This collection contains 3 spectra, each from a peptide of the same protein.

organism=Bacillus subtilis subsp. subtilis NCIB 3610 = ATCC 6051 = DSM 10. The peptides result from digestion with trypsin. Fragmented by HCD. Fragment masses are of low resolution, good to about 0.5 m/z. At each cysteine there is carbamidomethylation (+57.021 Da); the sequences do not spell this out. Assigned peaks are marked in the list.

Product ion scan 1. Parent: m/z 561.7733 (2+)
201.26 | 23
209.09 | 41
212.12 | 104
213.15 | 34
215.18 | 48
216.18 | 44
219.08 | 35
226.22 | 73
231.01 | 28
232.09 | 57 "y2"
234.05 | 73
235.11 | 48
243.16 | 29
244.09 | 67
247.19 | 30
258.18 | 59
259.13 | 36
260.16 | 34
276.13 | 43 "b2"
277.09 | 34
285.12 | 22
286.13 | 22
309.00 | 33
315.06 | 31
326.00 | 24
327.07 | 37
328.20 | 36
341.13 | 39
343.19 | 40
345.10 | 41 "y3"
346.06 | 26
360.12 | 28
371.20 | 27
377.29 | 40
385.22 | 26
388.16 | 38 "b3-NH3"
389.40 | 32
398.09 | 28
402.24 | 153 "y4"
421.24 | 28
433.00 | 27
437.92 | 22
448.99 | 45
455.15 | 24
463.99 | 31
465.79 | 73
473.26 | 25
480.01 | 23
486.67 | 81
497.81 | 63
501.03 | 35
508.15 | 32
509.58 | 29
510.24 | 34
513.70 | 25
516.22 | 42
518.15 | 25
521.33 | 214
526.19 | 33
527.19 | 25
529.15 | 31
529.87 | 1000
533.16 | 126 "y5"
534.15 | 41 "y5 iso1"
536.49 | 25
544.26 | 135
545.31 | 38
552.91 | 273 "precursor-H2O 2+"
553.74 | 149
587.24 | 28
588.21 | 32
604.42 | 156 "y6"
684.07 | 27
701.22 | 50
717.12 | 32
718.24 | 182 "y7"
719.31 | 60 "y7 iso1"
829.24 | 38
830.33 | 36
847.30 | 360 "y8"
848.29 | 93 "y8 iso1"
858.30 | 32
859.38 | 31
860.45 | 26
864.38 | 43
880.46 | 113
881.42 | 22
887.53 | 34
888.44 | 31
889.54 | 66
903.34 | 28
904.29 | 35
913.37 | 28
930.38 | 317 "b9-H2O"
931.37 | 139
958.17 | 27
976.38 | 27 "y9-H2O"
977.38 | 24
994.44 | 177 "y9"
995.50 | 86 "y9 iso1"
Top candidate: KM(ox)ENAMGLGR, probability 0.99

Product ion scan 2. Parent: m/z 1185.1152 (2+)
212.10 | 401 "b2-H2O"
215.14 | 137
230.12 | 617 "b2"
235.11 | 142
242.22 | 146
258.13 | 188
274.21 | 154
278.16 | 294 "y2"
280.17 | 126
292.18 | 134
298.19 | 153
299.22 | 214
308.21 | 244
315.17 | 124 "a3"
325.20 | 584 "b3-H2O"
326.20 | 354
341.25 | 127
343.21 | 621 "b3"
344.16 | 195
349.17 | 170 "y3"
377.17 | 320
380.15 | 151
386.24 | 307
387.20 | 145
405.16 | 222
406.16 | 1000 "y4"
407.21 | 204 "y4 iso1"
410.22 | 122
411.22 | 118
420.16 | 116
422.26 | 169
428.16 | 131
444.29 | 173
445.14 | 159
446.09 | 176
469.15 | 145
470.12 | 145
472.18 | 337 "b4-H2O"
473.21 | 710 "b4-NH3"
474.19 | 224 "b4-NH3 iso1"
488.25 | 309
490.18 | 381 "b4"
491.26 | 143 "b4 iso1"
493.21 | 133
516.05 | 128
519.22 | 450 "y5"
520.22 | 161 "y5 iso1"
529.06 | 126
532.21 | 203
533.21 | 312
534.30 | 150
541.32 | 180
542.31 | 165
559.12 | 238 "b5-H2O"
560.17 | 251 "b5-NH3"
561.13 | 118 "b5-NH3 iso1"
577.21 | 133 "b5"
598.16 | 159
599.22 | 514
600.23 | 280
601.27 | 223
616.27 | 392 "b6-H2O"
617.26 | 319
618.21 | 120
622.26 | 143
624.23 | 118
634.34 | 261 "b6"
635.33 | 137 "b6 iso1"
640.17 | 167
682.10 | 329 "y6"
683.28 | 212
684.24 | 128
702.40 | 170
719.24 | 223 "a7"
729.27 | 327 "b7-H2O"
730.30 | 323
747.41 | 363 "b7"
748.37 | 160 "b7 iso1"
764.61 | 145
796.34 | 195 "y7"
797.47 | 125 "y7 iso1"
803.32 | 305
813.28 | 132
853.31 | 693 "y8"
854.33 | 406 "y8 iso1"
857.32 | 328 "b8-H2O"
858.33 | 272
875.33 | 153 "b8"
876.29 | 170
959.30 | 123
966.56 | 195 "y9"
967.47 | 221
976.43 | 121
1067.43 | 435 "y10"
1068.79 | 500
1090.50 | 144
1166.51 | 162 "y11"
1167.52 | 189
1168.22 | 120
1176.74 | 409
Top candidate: QTIFSGIQPSGSVTLGNYIGAMK, probability 0.99

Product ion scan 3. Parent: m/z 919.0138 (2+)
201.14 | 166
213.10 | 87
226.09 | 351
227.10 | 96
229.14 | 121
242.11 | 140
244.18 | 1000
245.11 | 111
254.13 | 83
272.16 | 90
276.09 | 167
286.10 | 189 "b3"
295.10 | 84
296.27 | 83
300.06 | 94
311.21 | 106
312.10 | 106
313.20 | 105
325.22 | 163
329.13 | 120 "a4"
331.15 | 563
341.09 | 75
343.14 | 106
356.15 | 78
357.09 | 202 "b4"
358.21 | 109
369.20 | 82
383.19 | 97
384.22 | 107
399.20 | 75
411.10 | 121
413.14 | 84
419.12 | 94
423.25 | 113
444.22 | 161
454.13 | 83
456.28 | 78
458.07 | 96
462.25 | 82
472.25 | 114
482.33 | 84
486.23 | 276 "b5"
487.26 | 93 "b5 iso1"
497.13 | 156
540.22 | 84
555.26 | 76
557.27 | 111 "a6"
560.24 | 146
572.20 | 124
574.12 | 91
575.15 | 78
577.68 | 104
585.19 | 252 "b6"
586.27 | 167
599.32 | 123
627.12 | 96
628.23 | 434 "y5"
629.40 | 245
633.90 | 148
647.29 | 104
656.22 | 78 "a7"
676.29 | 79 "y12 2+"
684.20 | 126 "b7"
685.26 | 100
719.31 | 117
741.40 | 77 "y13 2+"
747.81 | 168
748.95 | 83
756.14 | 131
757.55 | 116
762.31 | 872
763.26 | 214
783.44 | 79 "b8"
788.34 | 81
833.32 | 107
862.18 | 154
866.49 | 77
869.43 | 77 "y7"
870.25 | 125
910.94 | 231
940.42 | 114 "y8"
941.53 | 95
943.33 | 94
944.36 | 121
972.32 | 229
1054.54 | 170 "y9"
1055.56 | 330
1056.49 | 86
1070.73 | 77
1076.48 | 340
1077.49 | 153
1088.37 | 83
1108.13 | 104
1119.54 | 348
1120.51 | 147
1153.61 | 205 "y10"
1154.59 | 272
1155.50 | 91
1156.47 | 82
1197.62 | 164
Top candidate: GDLAEVVVNALKPIQDR, probability 0.99

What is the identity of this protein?
Tryptophan--tRNA ligase (trpS, P21656).

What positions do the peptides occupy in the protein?
QTIFSGIQPSGSVTLGNYIGAMK (3-25), GDLAEVVVNALKPIQDR (271-287), KMENAMGLGR (318-327).

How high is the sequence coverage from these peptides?
Coverage by residue: 50 of 330 (15%).